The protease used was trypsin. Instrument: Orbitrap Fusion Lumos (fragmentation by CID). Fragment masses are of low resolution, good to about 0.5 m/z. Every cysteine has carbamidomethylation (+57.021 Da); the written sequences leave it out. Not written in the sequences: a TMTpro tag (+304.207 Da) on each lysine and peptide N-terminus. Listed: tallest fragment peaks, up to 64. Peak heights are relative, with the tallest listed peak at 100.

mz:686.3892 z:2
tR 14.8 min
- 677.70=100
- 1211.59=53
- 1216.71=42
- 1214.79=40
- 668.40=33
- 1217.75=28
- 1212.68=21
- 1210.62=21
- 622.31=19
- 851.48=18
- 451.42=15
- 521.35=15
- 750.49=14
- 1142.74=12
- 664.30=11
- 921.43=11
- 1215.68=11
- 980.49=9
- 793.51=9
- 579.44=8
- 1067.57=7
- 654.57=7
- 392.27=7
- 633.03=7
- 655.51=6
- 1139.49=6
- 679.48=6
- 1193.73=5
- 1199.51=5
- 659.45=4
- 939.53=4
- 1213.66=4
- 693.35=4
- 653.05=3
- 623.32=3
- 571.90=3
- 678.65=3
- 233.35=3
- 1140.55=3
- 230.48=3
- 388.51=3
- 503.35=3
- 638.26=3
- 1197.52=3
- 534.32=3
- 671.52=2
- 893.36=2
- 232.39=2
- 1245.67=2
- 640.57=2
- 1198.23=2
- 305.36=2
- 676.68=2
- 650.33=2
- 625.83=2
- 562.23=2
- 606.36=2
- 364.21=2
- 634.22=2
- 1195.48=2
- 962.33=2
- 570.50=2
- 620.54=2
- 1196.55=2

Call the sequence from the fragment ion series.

Precursor: m/z 686.3892; charge: 2+; neutral mass: 1370.764 Da.

y ions in order from the C-terminus, measured from water plus a proton (19.018):
y1 451.42: +432.40 = K(+304.21)
y2 579.44: +128.02 = Q
y3 693.35: +113.91 = N
y4 750.49: +57.14 = G
y5 851.48: +100.99 = T
y6 980.49: +129.01 = E
From: last y ion; to: whole peptide (MH+); difference: 391.28 = S with the terminal +304.21

The b series is read from the N-terminus and starts from a proton (1.007):
b1 392.27: +391.26 = S with the terminal +304.21
b2 521.35: +129.08 = E
b3 622.31: +100.96 = T
b4 679.48: +57.17 = G
b5 793.51: +114.03 = N
b6 921.43: +127.92 = Q
How far from the last b ion to MH+ minus water? 432.33 = K(+304.21)

Peptide: SETGNQK | calculated mass: 1370.765 Da.

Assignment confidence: 99%
Assigned peaks:
- 392.27: b1
- 451.42: y1
- 503.35: b2-H2O
- 521.35: b2
- 579.44: y2
- 622.31: b3
- 623.32: b3 13C
- 677.70: precursor-H2O 2+
- 679.48: b4
- 693.35: y3
- 750.49: y4
- 793.51: b5
- 851.48: y5
- 921.43: b6
- 980.49: y6